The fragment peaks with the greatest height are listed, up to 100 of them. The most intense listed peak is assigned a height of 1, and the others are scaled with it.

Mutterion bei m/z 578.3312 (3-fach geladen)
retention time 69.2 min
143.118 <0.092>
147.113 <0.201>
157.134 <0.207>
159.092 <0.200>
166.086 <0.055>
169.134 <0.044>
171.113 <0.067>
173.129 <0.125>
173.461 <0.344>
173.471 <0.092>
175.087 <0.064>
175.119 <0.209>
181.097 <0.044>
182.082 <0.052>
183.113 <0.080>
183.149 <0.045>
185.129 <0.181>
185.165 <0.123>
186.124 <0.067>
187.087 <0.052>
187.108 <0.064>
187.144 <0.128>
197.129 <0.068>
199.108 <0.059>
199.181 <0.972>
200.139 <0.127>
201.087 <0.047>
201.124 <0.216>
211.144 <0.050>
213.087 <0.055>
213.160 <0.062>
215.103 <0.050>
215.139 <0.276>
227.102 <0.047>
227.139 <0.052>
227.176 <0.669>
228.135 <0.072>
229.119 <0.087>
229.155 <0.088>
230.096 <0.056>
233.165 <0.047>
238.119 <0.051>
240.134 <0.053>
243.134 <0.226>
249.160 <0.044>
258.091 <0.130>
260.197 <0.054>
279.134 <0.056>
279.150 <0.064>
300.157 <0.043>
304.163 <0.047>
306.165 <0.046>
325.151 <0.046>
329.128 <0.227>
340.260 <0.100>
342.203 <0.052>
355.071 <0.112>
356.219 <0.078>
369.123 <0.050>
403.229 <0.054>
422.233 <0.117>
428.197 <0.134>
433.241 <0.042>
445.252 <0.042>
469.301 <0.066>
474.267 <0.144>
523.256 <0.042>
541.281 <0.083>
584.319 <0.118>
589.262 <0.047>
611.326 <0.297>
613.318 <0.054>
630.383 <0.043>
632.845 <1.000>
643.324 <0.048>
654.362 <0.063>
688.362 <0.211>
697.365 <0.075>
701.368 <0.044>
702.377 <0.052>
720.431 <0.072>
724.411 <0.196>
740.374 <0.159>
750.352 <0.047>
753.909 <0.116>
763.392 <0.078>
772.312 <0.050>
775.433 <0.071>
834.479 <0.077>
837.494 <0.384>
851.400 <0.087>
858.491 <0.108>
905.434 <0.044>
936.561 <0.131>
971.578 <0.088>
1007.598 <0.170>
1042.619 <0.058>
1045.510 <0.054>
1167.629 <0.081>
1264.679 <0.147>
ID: ILIEPC(+57.02)AVLIHAVER
Assignment confidence: 0.99
Chemical formula: C78H133N21O21S
Calculated monoisotopic mass: 1731.9706 Da
Precursor error: +0.7 ppm
Share of listed intensity explained: 60%
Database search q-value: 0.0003
Annotation: 632.845 [y11++] | 199.181 [a2] | 227.176 [b2] | 837.494 [y7] | 611.326 [y5] | 215.139 [int. IE-CO] | 329.128 [int. PC(+57.02)A] | 243.134 [int. IE] | 201.124 [int. VE-CO] | 688.362 [y12-H2O++] | 175.119 [y1] | 724.411 [y6] | 1007.598 [y9] | 1264.679 [y11] | 474.267 [y4] | 428.197 [int. PC(+57.02)AV] | 936.561 [y8] | 258.091 [int. PC(+57.02)] | 185.165 [int. VL-CO] | 584.319 [y10++] | 753.909 [y13++] | 340.260 [b3] | 143.118 [int. AV-CO] | 229.119 [int. VE] | 541.281 [int. PC(+57.02)AVL] | 1167.629 [y10] | 356.219 [int. LIE] | 697.365 [y12++] | 171.113 [int. AV] | 469.301 [b4] | 654.362 [int. PC(+57.02)AVLI] | 213.160 [int. VL] | 199.108 [int. EP-CO] | 230.096 [int. PC(+57.02)-CO] | 403.229 [y3] | 227.102 [int. EP] | 304.163 [y2] | 306.165 [y5++] | 300.157 [int. AVE]

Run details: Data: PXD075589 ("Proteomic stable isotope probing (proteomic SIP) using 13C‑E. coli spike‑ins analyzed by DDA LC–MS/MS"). Conditions of this sample: organism: mouse gut microbiome with Escherichia coli spike-in; material: feces peptides spiked with E. coli peptides; treatment: 13C-labeled E. coli peptide spike-in; dose: 2 atom% 13C. Peptides were produced with trypsin as the protease. How were the spectra acquired? On Orbitrap Fusion, using HCD.